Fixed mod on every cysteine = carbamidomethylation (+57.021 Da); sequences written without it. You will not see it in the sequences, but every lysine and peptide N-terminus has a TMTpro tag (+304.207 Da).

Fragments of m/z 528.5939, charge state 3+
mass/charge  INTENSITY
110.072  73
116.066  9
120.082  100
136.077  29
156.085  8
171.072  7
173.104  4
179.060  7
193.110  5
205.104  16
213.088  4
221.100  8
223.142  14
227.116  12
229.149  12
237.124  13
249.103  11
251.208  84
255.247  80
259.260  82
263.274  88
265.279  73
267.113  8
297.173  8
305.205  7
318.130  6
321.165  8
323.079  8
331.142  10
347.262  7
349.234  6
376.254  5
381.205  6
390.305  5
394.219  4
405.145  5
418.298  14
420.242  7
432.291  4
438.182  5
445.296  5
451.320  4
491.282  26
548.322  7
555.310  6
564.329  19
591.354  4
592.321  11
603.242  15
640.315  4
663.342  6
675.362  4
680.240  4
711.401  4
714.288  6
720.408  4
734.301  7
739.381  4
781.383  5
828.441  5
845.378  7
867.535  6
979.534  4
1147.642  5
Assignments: none
Possible sequences: unassigned
Neutral mass: 1582.760 Da

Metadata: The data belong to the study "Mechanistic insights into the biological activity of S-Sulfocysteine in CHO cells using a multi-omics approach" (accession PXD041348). Species of origin: Cricetulus griseus. Conditions of this sample: run type: fraction series; strain: CHO-K1 GS; material: cells; extract: tryptic peptides, high pH reversed-phase fraction; fraction: fraction 2. Protein digestion was performed with trypsin. MS instrument: timsTOF Pro.